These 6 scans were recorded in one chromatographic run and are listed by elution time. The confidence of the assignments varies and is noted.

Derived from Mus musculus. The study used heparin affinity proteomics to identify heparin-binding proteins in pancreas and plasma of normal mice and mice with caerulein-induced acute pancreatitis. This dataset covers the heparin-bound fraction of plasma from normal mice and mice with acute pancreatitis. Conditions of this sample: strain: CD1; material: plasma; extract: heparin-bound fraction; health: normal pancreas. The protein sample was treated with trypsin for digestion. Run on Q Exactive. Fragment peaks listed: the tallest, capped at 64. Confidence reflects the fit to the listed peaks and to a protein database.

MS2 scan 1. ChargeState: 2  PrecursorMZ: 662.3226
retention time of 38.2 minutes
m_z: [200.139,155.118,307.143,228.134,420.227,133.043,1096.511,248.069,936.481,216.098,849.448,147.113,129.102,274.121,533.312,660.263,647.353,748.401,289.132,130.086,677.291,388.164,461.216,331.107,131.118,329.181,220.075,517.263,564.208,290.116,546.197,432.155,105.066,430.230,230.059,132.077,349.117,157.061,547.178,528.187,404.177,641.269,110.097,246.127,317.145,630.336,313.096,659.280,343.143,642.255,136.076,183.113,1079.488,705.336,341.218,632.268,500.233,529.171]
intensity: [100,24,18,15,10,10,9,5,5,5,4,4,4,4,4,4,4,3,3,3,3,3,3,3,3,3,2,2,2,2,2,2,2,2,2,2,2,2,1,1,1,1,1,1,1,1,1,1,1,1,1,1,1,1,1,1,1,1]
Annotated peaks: 147.113 is y1; 307.143 is y2; 420.227 is y3; 533.312 is y4; 647.353 is y5; 748.401 is y6; 849.448 is y7; 936.481 is y8; 1096.511 is y9; 228.134 is b2; 388.164 is b3; 677.291 is b6; 129.102 is y1-H2O; 130.086 is y1-NH3; 289.132 is y2-H2O; 290.116 is y2-NH3; 1079.488 is y9-NH3; 659.280 is b6-H2O; 200.139 is a2; 216.098 is internal TN; 220.075 is internal C[Carbamidomethyl]S-CO; 230.059 is internal C[Carbamidomethyl]S-H2O; 246.127 is internal IC[Carbamidomethyl]-CO; 248.069 is internal C[Carbamidomethyl]S; 274.121 is internal IC[Carbamidomethyl]; 317.145 is internal TTN; 329.181 is internal TNI; 331.107 is internal C[Carbamidomethyl]ST-H2O; 341.218 is internal NIL; 349.117 is internal C[Carbamidomethyl]ST; 404.177 is internal STTN; 430.230 is internal TTNI; 133.043 is imm(C(cam))
Best hit: [Carbamidomethyl]-GIC[Carbamidomethyl]STTNILC[Carbamidomethyl]K
Probability correct: 0.70
Alternatives: something else (confidence 0.30)

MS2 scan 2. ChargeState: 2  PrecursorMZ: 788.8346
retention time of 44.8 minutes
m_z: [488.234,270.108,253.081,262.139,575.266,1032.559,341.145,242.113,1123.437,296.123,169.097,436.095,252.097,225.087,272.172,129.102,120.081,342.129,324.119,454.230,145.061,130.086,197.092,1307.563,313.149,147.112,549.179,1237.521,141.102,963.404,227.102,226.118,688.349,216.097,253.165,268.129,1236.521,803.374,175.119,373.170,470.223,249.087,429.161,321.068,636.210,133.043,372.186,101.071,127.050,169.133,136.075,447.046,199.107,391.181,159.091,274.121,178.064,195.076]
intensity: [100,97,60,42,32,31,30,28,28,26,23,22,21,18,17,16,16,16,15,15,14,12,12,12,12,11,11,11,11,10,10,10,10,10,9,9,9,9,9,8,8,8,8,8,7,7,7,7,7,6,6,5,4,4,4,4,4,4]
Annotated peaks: 147.112 is y1; 262.139 is y2; 391.181 is y3; 488.234 is y4; 575.266 is y5; 688.349 is y6; 803.374 is y7; 963.404 is y8; 1123.437 is y9; 1236.521 is y10; 1307.563 is y11; 270.108 is b2; 341.145 is b3; 454.230 is b4; 129.102 is y1-H2O; 130.086 is y1-NH3; 373.170 is y3-H2O; 470.223 is y4-H2O; 252.097 is b2-H2O; 145.061 is a1; 242.113 is a2; 313.149 is a3; 141.102 is internal PA-CO; 169.097 is internal PA; 199.107 is internal PE-CO; 227.102 is internal PE; 274.121 is internal LC[Carbamidomethyl]; 321.068 is internal C[Carbamidomethyl]C[Carbamidomethyl]; 324.119 is internal PED-H2O; 342.129 is internal PED; 429.161 is internal SPED; 436.095 is internal C[Carbamidomethyl]C[Carbamidomethyl]D; 549.179 is internal LC[Carbamidomethyl]C[Carbamidomethyl]D; 133.043 is imm(C(cam)); 1237.521 is y10 isotope
Best hit: [Carbamidomethyl]-DPALC[Carbamidomethyl]C[Carbamidomethyl]DLSPEDK
Probability correct: 0.65
Alternatives: D[Carbamidomethyl]PALC[Carbamidomethyl]C[Carbamidomethyl]DLSPEDK (confidence 0.05); something else (confidence 0.30)

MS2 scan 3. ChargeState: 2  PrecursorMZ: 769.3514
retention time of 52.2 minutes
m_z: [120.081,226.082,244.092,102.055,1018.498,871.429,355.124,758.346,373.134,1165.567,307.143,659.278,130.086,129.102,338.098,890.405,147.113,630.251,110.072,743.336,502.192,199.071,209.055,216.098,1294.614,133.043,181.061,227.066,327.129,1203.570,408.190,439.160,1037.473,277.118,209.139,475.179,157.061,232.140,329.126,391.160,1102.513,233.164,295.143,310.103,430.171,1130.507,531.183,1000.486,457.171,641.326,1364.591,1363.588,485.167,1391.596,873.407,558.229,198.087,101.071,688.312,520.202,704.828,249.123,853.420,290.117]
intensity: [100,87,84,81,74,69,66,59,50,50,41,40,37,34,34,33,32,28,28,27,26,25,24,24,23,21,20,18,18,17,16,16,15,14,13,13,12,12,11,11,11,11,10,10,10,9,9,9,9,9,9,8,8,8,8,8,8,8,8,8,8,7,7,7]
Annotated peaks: no assignments
Best hit: unknown

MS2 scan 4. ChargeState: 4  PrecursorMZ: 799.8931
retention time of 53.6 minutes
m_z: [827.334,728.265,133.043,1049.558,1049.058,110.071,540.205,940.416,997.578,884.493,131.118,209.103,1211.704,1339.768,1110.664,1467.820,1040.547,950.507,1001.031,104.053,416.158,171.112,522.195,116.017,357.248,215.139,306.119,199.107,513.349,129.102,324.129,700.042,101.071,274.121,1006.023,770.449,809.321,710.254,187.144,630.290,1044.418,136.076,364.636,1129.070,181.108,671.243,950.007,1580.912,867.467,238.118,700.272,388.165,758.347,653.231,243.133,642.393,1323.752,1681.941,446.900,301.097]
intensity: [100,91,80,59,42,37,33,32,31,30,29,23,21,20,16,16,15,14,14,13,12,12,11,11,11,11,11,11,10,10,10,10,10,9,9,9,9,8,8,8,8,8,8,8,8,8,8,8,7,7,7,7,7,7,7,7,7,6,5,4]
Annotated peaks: 357.248 is y3; 513.349 is y4; 642.393 is y5; 770.449 is y6; 884.493 is y7; 997.578 is y8; 1110.664 is y9; 1211.704 is y10; 1339.768 is y11; 1467.820 is y12; 1580.912 is y13; 1681.941 is y14; 950.007 is y16^2; 1049.058 is y18^2; 1129.070 is y19^2; 209.103 is b2; 324.129 is b3; 540.205 is b5; 671.243 is b6; 728.265 is b7; 364.636 is b7^2; 827.334 is b8; 940.416 is b9; 129.102 is y1-H2O; 867.467 is y7-NH3; 1040.547 is y18-NH3^2; 306.119 is b3-H2O; 522.195 is b5-H2O; 653.231 is b6-H2O; 710.254 is b7-H2O; 809.321 is b8-H2O; 181.108 is a2; 700.272 is a7; 171.112 is internal PT-CO; 187.144 is internal TL-CO; 199.107 is internal PT; 215.139 is internal TL; 274.121 is internal LC[Carbamidomethyl]; 416.158 is internal C[Carbamidomethyl]PTG; 630.290 is internal PTGC[Carbamidomethyl]TL; 101.071 is imm(Q); 104.053 is imm(M); 110.071 is imm(H); 133.043 is imm(C(cam)); 950.507 is y16^2 isotope; 1049.558 is y18^2 isotope
Best hit: HADTDMGVLC[Carbamidomethyl]PTGC[Carbamidomethyl]TLQQTLLNQERPIK
Probability correct: 0.99

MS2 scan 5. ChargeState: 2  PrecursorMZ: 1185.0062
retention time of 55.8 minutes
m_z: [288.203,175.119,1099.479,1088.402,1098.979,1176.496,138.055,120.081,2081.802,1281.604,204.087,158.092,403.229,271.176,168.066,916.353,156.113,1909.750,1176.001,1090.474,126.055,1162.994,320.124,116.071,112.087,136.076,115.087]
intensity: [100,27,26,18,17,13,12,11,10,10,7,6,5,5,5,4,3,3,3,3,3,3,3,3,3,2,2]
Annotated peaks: 175.119 is y1; 288.203 is y2; 403.229 is y3; 1281.604 is y11; 1098.979 is y19^2; 320.124 is b3; 1088.402 is b10; 2081.802 is b19; 158.092 is y1-NH3; 271.176 is y2-NH3; 1090.474 is y19-NH3^2; 1176.001 is precursor-H2O^2; 1176.496 is precursor-NH3^2; 112.087 is imm(R-NH3); 120.081 is imm(F); 136.076 is imm(Y); 1099.479 is y19^2 isotope
Best hit: GDFANANNFDNTYGQVSEDLR + a sodium ion in place of a proton (+21.982 Da) (site open)
Probability correct: 0.40
Alternatives: something else (confidence 0.60)

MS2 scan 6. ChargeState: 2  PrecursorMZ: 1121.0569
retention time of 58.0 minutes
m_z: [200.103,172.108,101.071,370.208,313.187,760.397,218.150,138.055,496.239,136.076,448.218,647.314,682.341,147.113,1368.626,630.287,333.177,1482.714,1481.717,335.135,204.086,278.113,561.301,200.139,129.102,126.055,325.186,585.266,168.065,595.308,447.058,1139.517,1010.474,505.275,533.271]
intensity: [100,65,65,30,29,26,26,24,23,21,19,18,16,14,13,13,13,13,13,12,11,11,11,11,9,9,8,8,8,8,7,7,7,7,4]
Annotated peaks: 147.113 is y1; 218.150 is y2; 333.177 is y3; 496.239 is y4; 595.308 is y5; 682.341 is y6; 1010.474 is y9; 1139.517 is y10; 1368.626 is y12; 1481.717 is y13; 200.103 is b2; 313.187 is b3; 370.208 is b4; 533.271 is b5; 647.314 is b6; 760.397 is b7; 129.102 is y1-H2O; 200.139 is y2-H2O; 630.287 is b6-NH3; 101.071 is a1; 172.108 is a2; 505.275 is a5; 278.113 is internal YN; 335.135 is internal GYN; 448.218 is internal LGYN; 136.076 is imm(Y); 1482.714 is y13 isotope
Best hit: [Carbamidomethyl]-AALGYNILTQEEAQSVYDAK
Probability correct: 0.70
Alternatives: something else (confidence 0.30)